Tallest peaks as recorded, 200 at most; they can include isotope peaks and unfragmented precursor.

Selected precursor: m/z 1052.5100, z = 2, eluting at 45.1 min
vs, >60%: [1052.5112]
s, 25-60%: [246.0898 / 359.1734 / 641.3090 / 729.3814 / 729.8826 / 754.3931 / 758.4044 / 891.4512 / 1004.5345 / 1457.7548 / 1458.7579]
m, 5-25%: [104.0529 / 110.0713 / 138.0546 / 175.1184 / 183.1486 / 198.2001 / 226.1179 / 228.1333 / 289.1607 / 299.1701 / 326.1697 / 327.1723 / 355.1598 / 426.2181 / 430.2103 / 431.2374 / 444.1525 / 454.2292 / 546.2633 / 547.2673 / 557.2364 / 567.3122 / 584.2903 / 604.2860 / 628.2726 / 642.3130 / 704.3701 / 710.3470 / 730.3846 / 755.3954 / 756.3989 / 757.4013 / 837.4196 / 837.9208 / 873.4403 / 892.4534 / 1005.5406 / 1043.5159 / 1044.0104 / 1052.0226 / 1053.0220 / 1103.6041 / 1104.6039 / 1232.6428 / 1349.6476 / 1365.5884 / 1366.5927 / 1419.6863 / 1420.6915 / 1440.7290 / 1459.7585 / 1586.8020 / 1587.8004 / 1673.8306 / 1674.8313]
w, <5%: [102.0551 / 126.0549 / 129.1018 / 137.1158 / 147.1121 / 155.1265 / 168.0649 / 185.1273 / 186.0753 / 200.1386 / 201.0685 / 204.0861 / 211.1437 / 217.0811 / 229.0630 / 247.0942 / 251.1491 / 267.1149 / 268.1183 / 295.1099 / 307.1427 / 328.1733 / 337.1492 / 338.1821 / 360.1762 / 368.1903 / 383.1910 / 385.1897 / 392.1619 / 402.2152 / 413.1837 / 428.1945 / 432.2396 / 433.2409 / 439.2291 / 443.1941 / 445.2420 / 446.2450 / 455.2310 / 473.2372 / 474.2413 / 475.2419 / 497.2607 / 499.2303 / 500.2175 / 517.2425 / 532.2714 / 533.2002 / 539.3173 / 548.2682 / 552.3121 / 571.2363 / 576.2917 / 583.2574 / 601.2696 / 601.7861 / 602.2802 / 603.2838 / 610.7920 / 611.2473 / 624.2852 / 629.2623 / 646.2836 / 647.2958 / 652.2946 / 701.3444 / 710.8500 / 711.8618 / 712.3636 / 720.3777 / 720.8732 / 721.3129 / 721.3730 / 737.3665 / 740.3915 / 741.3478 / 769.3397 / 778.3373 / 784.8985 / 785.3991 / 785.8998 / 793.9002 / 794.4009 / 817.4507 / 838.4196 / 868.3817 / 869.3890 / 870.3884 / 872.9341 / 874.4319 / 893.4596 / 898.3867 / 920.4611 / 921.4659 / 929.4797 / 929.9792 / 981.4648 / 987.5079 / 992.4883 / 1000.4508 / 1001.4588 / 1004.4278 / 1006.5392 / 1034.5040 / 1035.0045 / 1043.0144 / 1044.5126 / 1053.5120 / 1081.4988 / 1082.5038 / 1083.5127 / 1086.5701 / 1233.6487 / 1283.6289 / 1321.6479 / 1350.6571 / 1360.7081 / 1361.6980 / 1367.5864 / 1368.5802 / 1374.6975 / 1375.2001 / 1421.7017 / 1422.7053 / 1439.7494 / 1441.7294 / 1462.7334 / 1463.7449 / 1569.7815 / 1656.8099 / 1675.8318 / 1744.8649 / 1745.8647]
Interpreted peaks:
175.12	y1
289.16	y2
426.22	y3
497.26	y4
584.29	y5
641.31	y6
754.39	y7
891.45	y8
1004.53	y9
1103.60	y10
1232.64	y11
1360.71	y12
1457.75	y13
729.38	y13^2
1586.80	y14
793.90	y14^2
1673.83	y15
837.42	y15^2
1744.86	y16
872.93	y16^2
929.48	y17^2
246.09	b2
359.17	b3
430.21	b4
517.24	b5
646.28	b6
1349.65	b12
1462.73	b13
624.29	y6-NH3
737.37	y7-NH3
873.44	y8-H2O
874.43	y8-NH3
987.51	y9-NH3
1086.57	y10-NH3
1439.75	y13-H2O
1440.73	y13-NH3
720.38	y13-H2O^2
720.87	y13-NH3^2
1569.78	y14-NH3
784.90	y14-H2O^2
1656.81	y15-NH3
229.06	b2-NH3
413.18	b4-NH3
499.23	b5-H2O
500.22	b5-NH3
628.27	b6-H2O
629.26	b6-NH3
1081.50	b10-H2O
402.22	a4
1321.65	a12
1043.01	precursor-H2O^2
1043.52	precursor-NH3^2
1052.02	precursor^2
185.13	internal LA
200.14	internal NL-CO
217.08	internal SE
226.12	internal PQ
228.13	internal NL
251.15	internal LH
299.17	internal NLA
337.15	internal EPQ-H2O
355.16	internal EPQ
454.23	internal PQEV
567.31	internal PQEVL
704.37	internal PQEVLH
102.06	imm E
104.05	imm M
110.07	imm H
247.09	b2 M+1
360.18	b3 M+1
455.23	internal PQEV M+1
642.31	y6 M+1
721.37	y13-NH3^2 M+1
729.88	y13^2 M+1
730.38	y13^2 M+2
755.40	y7 M+1
785.40	y14-H2O^2 M+1
785.90	y14-H2O^2 M+2
794.40	y14^2 M+1
837.92	y15^2 M+1
838.42	y15^2 M+2
892.45	y8 M+1
893.46	y8 M+2
929.98	y17^2 M+1
1005.54	y9 M+1
1006.54	y9 M+2
1044.01	precursor-NH3^2 M+1
1044.51	precursor-NH3^2 M+2
1082.50	b10-H2O M+1
1083.51	b10-H2O M+2
1104.60	y10 M+1
1233.65	y11 M+1
1350.66	b12 M+1
1441.73	y13-NH3 M+1
1458.76	y13 M+1
1459.76	y13 M+2
1463.74	b13 M+1
1587.80	y14 M+1
1674.83	y15 M+1
1675.83	y15 M+2
1745.86	y16 M+1
Assignment: MNLASEPQEVLHIGSAHNR picked at isotope +1
Certainty: 0.90
Close rivals: none close
Calculated mass: 2102.0327 Da | Backbone bonds with an ion: 17 of 18 | Protein match: PDZ and LIM domain protein 1 (PDLIM1, O00151) | Location: 104-122 | Species: Homo sapiens

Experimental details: The sample is from Homo sapiens. The sample: strain: HEK293; material: cells; extract: total proteome; method: SILAC labelling; fraction: 06. Proteins were proteolysed with trypsin. Which fragmentation method? HCD.